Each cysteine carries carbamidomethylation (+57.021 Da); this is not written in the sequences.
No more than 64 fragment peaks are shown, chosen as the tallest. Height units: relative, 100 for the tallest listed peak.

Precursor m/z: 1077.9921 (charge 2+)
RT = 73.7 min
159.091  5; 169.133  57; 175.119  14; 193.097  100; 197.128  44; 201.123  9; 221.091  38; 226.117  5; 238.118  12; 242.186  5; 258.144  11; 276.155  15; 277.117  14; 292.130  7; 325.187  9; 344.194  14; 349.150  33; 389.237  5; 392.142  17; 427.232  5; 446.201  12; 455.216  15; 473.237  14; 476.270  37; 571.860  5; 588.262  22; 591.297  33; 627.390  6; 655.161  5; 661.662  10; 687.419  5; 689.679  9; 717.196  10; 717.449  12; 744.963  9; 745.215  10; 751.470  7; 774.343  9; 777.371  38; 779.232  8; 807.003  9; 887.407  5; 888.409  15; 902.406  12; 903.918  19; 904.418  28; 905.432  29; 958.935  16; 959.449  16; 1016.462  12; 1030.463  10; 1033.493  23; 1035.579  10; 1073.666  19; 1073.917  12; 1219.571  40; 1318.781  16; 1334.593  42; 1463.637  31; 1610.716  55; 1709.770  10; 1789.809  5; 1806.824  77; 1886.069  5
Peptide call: GYQPVFEDWQQWDSLEK
Confidence: confident, 99%
Mods: none; Molecular formula: C100H135N23O31; Calculated monoisotopic mass: 2153.9694 Da; Intensity explained: 79%; Cleavages seen: 14 of 16; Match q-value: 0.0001; Observed mass: 2153.970 Da
Ions assigned:
mz,ion
193.097,a2
1806.824,y14
169.133,int(PV-CO)
1610.716,y12
197.128,int(PV)
1334.593,y10
1219.571,y9
777.371,y6
221.091,b2
476.270,y4
591.297,y5
349.150,b3
1463.637,y11
905.432,y7
904.418,y14^2 13C
1033.493,y8
588.262,int(PVFED)
903.918,y14^2
392.142,int(FED)
958.935,y15-H2O^2
888.409,y7-NH3
276.155,y2
277.117,int(FE)
344.194,int(PVF)
473.237,int(PVFE)
1016.462,y8-NH3
446.201,b4
258.144,y2-H2O
1709.770,y13
774.343,int(PVFEDW)
325.187,int(QPV)
201.123,int(SL)
292.130,int(YQ)
389.237,y3
1789.809,y14-NH3
159.091,imm. W
226.117,int(QP)

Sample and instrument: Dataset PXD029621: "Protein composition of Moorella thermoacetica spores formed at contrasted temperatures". Sample from Moorella thermoacetica ATCC 39073. Sample conditions: strain: ATCC 39073; material: spores; treatment: sporulation at 55 °C; medium: meat liver agar; extract: total spore protein extract. Proteolysis was carried out with trypsin. Instrument and fragmentation method: Exactive Plus, HCD.